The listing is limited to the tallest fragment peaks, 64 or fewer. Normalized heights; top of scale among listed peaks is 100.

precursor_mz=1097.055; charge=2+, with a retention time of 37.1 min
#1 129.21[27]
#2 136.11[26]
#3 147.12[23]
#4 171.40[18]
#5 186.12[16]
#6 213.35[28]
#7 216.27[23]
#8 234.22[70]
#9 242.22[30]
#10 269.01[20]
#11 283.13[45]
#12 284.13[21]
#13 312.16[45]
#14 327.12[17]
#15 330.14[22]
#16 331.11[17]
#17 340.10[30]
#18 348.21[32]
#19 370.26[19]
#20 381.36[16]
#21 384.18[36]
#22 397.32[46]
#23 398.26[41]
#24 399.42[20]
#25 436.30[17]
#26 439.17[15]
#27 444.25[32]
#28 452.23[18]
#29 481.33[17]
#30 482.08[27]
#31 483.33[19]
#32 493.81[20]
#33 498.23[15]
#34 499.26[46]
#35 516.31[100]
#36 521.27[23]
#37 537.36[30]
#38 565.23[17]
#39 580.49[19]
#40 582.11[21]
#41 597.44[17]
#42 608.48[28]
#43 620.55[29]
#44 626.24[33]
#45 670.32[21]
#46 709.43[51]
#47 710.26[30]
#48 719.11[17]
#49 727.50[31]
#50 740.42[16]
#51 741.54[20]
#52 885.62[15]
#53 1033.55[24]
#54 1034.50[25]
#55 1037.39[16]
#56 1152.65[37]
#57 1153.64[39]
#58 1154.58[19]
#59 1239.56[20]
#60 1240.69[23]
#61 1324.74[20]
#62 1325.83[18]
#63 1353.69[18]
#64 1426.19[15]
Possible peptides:
  LQRPLTPGSSDSLTASANYSK [almost certain]
PTMs: none | Molecular formula: C93H153N27O34
Assignments:
| m/z | ion |
|---|---|
| 129.21 | y1-H2O |
| 136.11 | imm Y |
| 147.12 | y1 |
| 216.27 | y2-H2O |
| 234.22 | y2 |
| 242.22 | b2 |
| 370.26 | a3 |
| 381.36 | b3-NH3 |
| 397.32 | y3 |
| 521.27 | y10++ |
| 565.23 | y5-NH3 |
| 580.49 | a5 |
| 608.48 | b5 |
| 620.55 | b12++ |
| 709.43 | b6 |
| 710.26 | b6 isotope |
| 727.50 | b14++ |
| 740.42 | y7 |
| 1152.65 | b11 |
| 1239.56 | b12 |
| 1324.74 | a13 |

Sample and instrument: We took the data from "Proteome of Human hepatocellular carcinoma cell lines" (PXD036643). The sample is from Homo sapiens. Digestion was done with trypsin. MS/MS on Q Exactive HF, fragmentation by HCD. Low-resolution MS/MS; allow 0.5 m/z on fragment masses.